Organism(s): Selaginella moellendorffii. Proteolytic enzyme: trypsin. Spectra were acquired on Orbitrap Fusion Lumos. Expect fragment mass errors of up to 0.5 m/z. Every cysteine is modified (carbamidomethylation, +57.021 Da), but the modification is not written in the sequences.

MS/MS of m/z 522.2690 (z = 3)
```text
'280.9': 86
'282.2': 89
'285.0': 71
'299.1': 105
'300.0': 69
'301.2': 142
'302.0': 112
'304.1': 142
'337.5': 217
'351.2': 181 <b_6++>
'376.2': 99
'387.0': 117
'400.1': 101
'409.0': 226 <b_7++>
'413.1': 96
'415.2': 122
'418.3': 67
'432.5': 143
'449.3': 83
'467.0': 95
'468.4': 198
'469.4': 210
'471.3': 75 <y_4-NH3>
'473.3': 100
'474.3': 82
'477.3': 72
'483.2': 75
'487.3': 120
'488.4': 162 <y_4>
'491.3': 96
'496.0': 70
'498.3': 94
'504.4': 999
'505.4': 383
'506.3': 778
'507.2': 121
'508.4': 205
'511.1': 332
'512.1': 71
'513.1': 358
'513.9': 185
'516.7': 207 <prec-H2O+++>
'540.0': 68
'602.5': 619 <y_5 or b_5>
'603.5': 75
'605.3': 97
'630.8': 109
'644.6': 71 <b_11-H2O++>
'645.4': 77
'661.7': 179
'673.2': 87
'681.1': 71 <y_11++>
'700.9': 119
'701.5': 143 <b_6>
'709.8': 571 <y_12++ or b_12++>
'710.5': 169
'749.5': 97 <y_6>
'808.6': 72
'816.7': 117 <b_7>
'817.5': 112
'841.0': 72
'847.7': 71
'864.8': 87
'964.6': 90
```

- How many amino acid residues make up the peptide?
  The peptide is 13 residues long.

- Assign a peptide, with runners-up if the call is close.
    FGLHFVDFNNNLK: 90%